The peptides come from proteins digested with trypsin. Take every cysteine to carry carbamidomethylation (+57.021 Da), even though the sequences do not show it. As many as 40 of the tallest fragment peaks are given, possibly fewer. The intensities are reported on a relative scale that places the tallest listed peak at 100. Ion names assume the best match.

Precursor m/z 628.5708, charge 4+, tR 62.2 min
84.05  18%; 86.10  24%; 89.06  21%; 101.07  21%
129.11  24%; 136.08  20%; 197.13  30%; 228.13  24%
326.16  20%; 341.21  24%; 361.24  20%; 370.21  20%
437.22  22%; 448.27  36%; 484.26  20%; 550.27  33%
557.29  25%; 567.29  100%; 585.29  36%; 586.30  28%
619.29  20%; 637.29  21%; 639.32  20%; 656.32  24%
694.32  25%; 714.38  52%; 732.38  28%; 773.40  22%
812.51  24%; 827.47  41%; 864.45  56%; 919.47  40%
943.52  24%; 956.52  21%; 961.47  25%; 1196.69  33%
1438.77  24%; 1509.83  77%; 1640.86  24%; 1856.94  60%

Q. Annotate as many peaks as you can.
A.
  567.29 b5-H2O
  1509.83 y13
  864.45 y15^2+
  714.38 y6
  827.47 y7
  919.47 y16-H2O^2+
  448.27 y4
  585.29 b5
  1196.69 y10
  1438.77 y12
  1640.86 y14
  361.24 y3
  370.21 b3
  484.26 b4

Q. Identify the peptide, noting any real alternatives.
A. QLQNTAQSMAELLQQIEHSITK (firm)

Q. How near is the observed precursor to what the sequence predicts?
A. Calculated m/z: 628.5772; error: -10.3 ppm.

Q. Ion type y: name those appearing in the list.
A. y3, y4, y6, y7, y10, y12, y13, y14 and y15.

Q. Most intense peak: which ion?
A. Peak at m/z 567.29, assigned b5-H2O: the first 5 residues (QLQNT), charge 1+ after loss of water.